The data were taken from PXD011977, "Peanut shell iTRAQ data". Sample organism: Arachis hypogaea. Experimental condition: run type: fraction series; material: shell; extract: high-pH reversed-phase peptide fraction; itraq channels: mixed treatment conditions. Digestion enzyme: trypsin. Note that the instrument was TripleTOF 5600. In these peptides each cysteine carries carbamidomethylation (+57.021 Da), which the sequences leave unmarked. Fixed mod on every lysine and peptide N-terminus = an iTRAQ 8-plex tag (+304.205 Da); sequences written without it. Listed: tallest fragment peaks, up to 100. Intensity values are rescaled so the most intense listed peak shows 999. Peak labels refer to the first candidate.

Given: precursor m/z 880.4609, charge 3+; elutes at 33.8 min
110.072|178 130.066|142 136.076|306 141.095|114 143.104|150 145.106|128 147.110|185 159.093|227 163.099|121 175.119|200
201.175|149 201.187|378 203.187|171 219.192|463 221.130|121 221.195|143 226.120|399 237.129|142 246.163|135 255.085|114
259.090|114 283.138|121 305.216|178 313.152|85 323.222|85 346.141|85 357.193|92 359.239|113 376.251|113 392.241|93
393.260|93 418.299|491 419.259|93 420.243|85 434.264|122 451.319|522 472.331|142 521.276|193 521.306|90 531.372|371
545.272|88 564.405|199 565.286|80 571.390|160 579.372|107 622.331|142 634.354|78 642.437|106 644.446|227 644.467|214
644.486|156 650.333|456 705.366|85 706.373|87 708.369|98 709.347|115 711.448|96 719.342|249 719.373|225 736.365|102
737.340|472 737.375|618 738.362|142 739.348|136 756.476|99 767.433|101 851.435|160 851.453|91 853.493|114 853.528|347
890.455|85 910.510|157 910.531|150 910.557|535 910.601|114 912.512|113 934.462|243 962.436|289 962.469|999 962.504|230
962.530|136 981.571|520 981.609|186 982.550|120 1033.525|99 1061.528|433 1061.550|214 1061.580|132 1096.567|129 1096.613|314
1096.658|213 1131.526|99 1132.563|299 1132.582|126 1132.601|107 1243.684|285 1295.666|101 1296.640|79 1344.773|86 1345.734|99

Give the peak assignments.
immonium Y = 136.076, y1 = 175.119, int AGP = 226.120, cleaved tag = 305.216, int SPQ = 313.152, y3 = 359.239, b1 = 392.241, y4 = 472.331, y5 = 571.390, a3 = 622.331, y6 = 642.437, b3 = 650.333, b4-H2O = 719.342, b4 = 737.375, y7 = 756.476, y8 = 853.528, y9 = 910.557, b6 = 962.469, y10 = 981.571, b7 = 1061.550, y11 = 1096.613, b8 = 1132.582, y12 = 1243.684, b9 = 1295.666

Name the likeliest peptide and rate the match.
{"SEESPQVAYTFDAGPNAVLIAR": "secure"}